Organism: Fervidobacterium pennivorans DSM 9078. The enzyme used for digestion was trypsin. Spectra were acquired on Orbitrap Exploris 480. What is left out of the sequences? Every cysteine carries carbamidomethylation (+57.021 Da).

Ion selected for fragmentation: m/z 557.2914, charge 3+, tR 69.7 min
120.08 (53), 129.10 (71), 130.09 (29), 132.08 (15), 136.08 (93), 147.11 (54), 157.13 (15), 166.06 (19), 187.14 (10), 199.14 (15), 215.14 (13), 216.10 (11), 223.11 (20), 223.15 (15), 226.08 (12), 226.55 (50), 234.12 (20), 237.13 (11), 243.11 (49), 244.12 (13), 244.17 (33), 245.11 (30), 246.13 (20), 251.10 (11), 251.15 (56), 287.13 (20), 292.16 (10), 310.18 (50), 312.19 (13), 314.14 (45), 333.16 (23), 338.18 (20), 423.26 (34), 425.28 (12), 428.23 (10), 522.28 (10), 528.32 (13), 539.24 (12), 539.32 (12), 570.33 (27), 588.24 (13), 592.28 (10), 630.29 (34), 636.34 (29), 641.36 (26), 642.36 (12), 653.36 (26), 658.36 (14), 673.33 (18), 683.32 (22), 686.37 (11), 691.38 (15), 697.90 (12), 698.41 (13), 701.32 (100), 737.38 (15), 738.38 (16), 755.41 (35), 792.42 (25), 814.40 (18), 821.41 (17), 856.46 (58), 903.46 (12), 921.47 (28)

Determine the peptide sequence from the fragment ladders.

Precursor record: m/z 557.2914 | charge 3+ | neutral mass 1668.852 Da.

y ladder, read from the C-terminal end, beginning with water plus a proton (19.018):
y1 147.11: +128.09 = K
y2 310.18: +163.07 = Y
y3 423.26: +113.08 = L/I
y4 570.33: +147.07 = F
y5 641.36: +71.03 = A
y6 755.41: +114.05 = N
y7 856.46: +101.05 = T
From the last y ion to the whole peptide (MH+): 813.40 = a gap that this step does not resolve

We read the b series from the N-terminus, starting from a proton (1.007):
b2 251.15: +250.14 = a gap that may be H + L/I (this step gives no order)
b3 338.18: +87.03 = S
b5 630.29: +292.11 = a gap that may be E + Y (this step gives no order)
b6 701.32: +71.03 = A
b7 814.40: +113.08 = L/I

From these steps alone: [250.14]S[292.11]ALTNAFLYK. L = Leu or Ile.

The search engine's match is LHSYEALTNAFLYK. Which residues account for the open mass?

- LH: calculated 250.143, observed 250.14
- YE: calculated 292.106, observed 292.11
Total: 1668.851 Da calculated, 1668.852 Da from the precursor.

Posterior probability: 99%
Annotation:
mz,ion
701.32,b(6)
136.08,immonium Y
129.10,y(1)-18
856.46,y(7)
251.15,b(2)
147.11,y(1)
120.08,immonium F
310.18,y(2)
755.41,y(6)
630.29,b(5)
423.26,y(3)
130.09,y(1)-17
570.33,y(4)
641.36,y(5)
333.16,internal NAF
683.32,b(6)-18
338.18,b(3)
287.13,internal TNA
223.11,internal SY-28
814.40,b(7)
673.33,a(6)
738.38,y(6)-17
223.15,a(2)
215.14,internal LT
251.10,internal SY
216.10,internal TN
292.16,y(2)-18
187.14,internal LT-28